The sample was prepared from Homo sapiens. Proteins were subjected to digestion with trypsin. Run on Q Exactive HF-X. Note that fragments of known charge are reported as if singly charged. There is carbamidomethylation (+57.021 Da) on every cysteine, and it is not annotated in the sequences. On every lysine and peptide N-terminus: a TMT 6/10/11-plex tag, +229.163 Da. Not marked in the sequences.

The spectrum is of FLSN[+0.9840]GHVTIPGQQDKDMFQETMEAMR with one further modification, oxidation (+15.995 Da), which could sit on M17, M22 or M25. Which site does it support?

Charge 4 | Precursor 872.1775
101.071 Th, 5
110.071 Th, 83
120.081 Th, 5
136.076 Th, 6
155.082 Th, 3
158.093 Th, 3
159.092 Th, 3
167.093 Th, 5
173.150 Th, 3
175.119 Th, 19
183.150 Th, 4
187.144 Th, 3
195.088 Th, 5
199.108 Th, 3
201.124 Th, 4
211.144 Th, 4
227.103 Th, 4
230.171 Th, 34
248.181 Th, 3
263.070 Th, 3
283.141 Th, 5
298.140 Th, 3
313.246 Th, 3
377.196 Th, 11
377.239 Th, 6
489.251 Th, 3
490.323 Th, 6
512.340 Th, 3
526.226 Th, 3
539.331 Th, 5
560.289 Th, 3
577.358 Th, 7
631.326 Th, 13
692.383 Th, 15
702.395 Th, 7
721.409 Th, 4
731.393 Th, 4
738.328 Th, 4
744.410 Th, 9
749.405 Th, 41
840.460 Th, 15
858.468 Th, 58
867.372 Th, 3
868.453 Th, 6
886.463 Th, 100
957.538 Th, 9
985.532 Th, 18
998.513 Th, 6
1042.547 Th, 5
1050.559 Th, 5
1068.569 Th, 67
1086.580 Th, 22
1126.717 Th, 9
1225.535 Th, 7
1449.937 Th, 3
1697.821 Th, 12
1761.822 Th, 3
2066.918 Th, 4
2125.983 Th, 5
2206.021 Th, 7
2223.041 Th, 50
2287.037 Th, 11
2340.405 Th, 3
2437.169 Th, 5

With the modification at M17, the peptide reads FLSN[+0.9840]GHVTIPGQQDKDM[+15.9949]FQETMEAMR. The observation of y6 at 738.328 and y7 at 867.372 is consistent with M17 and inconsistent with M22. The fragment evidence, y3 at 377.196, y6 at 738.328 and y7 at 867.372, agrees with M17 but not with M25.

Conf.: 0.95
Assigned peaks: 886.463 b6, 110.071 Imm-H, 1068.569 b8-H2O, 858.468 a6, 2223.041 y17-CH4SO, 749.405 b5, 230.171 tag ion, 1086.580 b8, 175.119 y1, 985.532 b7, 692.383 b4, 1697.821 y12-CH4SO, 377.196 y3, 2287.037 y17, 957.538 a7, 577.358 b3, 1225.535 y10-CH4SO, 377.239 b1, 868.453 b6-H2O, 490.323 b2, 283.141 int(PGQ), 195.088 int(GH), 120.081 Imm-F, 2125.983 y16-CH4SO, 167.093 int(GH-CO), 101.071 Imm-Q, 2437.169 y19-CH4SO, 738.328 y6, 211.144 int(IP), 721.409 a5, 183.150 int(IP-CO), 201.124 int(LS), 731.393 b5-H2O, 263.070 int(DM[+15.9949]), 526.226 int(PGQQD), 867.372 y7, 158.093 y1-NH3, 1761.822 y12, 155.082 int(PG)